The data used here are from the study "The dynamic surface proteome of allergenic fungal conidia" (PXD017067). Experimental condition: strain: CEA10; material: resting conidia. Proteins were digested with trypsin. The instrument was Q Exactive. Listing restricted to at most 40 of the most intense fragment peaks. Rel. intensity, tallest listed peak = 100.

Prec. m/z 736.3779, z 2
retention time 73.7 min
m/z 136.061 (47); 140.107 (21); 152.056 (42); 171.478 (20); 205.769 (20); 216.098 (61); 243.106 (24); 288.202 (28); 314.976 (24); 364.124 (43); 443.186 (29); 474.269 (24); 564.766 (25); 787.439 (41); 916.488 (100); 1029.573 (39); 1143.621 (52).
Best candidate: [+42.0106]-ASQNIENAKGELR, very high
Calculated monoisotopic mass: 1470.7427 Da; Precursor error: -1.0 ppm; Share of listed intensity explained: 58%; Bonds covered: 6 of 12; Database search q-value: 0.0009; Precursor neutral mass: 1470.741 Da; Order not fixed by the main ion series: A1-Q3, N7-K9, G10-E11, L12-R13
Peaks accounted for: 288.202 [y(2)], 474.269 [y(4)], 787.439 [y(7)], 916.488 [y(8)], 1029.573 [y(9)], 1143.621 [y(10)], 443.186 [b(4)], 216.098 [internal SQ]